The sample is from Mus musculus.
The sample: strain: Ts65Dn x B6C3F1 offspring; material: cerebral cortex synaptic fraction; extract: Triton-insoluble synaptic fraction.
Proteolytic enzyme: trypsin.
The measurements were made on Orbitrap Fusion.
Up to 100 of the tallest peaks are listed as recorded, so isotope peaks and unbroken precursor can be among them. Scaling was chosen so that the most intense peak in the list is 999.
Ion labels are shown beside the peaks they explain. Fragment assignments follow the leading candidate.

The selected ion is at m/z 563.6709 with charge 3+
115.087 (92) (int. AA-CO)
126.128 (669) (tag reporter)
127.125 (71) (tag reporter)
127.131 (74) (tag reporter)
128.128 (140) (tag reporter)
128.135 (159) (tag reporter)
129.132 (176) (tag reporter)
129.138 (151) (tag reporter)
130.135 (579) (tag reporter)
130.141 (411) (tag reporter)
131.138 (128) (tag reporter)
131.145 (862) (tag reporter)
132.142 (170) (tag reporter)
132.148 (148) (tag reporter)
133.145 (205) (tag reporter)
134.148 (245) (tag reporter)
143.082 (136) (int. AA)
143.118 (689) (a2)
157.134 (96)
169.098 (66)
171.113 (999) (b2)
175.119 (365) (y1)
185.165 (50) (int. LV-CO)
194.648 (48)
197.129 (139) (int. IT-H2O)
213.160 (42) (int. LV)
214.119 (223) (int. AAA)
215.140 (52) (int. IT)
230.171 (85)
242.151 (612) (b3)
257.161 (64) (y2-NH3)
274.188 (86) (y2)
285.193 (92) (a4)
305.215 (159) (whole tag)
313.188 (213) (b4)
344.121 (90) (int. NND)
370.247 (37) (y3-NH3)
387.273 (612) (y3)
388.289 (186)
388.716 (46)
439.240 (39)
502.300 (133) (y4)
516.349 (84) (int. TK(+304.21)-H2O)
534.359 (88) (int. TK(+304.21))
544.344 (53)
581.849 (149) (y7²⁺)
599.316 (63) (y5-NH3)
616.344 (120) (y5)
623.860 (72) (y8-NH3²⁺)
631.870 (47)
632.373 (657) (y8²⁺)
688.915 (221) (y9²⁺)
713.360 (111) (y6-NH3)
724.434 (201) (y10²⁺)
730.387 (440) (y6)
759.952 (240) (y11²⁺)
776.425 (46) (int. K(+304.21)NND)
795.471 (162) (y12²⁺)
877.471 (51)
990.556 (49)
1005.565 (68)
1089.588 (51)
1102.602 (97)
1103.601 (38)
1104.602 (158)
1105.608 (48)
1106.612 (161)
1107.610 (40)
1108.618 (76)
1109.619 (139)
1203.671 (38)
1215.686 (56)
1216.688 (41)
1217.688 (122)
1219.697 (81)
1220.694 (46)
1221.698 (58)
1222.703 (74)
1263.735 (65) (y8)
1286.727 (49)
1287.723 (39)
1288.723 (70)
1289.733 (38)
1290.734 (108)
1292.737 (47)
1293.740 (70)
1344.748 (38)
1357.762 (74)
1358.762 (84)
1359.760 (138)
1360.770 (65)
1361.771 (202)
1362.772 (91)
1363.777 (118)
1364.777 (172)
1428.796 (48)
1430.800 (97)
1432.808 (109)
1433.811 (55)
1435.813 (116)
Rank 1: VAAAITK(+304.21)NNDLVR
ID confidence: almost certain
PTMs: a TMTpro tag on K7
Molecular formula: C67[13C]7H130N20[15N]2O22
Mass error: +0.2 ppm
Intensity explained: 75%
Bonds covered: 12 of 12
From protein: Tropomodulin-2 (Tmod2, Q9JKK7)
Residues: 330-342
Organism: Mus musculus
Neutral mass: 1687.991 Da
Stretches of unproven order: none